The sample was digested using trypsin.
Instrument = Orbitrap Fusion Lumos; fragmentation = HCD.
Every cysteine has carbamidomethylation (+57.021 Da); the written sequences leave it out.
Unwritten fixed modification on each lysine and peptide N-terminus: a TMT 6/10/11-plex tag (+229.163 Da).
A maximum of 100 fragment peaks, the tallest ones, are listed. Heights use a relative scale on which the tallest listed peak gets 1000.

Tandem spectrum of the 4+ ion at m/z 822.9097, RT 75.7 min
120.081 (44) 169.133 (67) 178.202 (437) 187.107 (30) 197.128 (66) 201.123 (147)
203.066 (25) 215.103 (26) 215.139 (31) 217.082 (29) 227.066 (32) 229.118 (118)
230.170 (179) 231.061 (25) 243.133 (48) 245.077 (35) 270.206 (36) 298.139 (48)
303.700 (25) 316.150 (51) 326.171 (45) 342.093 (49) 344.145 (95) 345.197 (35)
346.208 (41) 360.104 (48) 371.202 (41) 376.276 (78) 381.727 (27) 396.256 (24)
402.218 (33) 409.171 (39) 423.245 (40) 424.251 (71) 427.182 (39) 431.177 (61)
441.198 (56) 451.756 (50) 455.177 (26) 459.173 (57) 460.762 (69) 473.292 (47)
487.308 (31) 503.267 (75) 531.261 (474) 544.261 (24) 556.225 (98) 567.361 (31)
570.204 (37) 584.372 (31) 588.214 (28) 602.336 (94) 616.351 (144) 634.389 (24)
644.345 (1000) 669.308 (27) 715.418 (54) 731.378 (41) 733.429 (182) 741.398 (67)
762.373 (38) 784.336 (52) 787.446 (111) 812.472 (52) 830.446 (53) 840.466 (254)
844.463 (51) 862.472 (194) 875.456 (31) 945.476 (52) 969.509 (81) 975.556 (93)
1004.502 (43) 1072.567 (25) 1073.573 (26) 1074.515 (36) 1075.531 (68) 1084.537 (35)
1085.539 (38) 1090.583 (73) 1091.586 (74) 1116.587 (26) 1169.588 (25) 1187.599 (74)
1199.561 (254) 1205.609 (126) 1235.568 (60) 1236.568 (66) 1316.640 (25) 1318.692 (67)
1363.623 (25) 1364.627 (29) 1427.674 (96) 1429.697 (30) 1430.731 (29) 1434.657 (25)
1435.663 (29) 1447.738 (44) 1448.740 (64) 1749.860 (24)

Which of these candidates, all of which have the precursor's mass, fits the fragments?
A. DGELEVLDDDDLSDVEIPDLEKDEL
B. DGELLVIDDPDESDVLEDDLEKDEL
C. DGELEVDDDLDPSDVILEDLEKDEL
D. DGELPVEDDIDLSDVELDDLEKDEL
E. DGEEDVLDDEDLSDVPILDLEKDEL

Chosen: D (DGELPVEDDIDLSDVELDDLEKDEL). Matched b and y ions by option: 8 for A, 10 for B, 9 for C, 17 for D and 8 for E.

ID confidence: 99%
Identified fragments: [(733.429, "y4"), (862.472, "y5 +E"), (975.556, "y6 +L"), (1090.583, "y7 +D"), (1205.609, "y8 +D"), (1318.692, "y9 +L"), (1447.738, "y10 +E"), (345.197, "b1 +D"), (402.218, "b2 +G"), (531.261, "b3 +E"), (644.345, "b4 +L"), (741.398, "b5 +P"), (840.466, "b6 +V"), (969.509, "b7 +E"), (1084.537, "b8 +D"), (1199.561, "b9 +D"), (1427.674, "b11 +ID"), (243.133, "y2-H2O"), (715.418, "y4-H2O"), (844.463, "y5-H2O"), (1072.567, "y7-H2O"), (1187.599, "y8-H2O"), (503.267, "a3"), (616.351, "a4"), (812.472, "a6"), (169.133, "int(PV-CO)"), (187.107, "int(DV-CO)"), (197.128, "int(PV)"), (201.123, "int(LS)"), (203.066, "int(SD)"), (215.103, "int(DV)"), (217.082, "int(ED-CO)"), (227.066, "int(ED-H2O)"), (229.118, "int(VE)"), (231.061, "int(DD)"), (245.077, "int(ED)"), (298.139, "int(DLS-H2O)"), (316.150, "int(DLS)"), (326.171, "int(PVE)"), (342.093, "int(EDD-H2O)"), (344.145, "int(VED)"), (360.104, "int(EDD)"), (431.177, "int(DLSD)"), (441.198, "int(PVED)"), (459.173, "int(VEDD)"), (473.292, "int(KD)"), (487.308, "int(EK)"), (556.225, "int(PVEDD)"), (602.336, "int(EKD)"), (669.308, "int(PVEDDI)"), (731.378, "int(EKDE)"), (230.170, "cleaved tag"), (1073.573, "y7-H2O+i"), (1085.539, "b8+i"), (1091.586, "y7+i"), (1448.740, "y10+i")]